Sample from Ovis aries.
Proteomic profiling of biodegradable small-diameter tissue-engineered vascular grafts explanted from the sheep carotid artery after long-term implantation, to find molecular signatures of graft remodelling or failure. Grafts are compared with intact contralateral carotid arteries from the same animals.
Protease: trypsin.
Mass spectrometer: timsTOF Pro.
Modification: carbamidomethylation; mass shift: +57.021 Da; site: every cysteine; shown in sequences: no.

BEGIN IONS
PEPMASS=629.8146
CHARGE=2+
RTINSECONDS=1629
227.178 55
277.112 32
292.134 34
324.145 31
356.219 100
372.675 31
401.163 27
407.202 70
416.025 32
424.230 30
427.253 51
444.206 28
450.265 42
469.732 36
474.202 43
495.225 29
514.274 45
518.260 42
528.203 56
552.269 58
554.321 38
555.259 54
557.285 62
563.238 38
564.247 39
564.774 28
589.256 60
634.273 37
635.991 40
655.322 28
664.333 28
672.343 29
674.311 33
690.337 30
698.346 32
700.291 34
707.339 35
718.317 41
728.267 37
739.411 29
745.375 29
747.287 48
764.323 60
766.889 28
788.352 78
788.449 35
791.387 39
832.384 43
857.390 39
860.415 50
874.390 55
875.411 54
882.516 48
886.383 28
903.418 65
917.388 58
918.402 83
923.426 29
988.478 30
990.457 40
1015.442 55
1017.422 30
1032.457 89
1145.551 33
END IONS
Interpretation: LLEACTFHK(+43.01)P
Confidence in the match: strong
PTMs: carbamylation on K9 | Molecular formula: C56H87N15O16S | Theoretical neutral mass: 1257.6176 Da | Precursor mass error: -2.3 ppm | Share of listed intensity explained: 28% | Cleavages seen: 6 of 9 | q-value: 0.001
Assignments: 356.219 is b3, 1032.457 is y8, 407.202 is y3-NH3, 903.418 is y7, 557.285 is int. TFHK(+43.01), 227.178 is b2, 1015.442 is y8-NH3, 427.253 is b4, 474.202 is int. LEAC, 832.384 is y6, 1145.551 is y9, 424.230 is y3, 672.343 is y5, 886.383 is y7-NH3, 655.322 is y5-NH3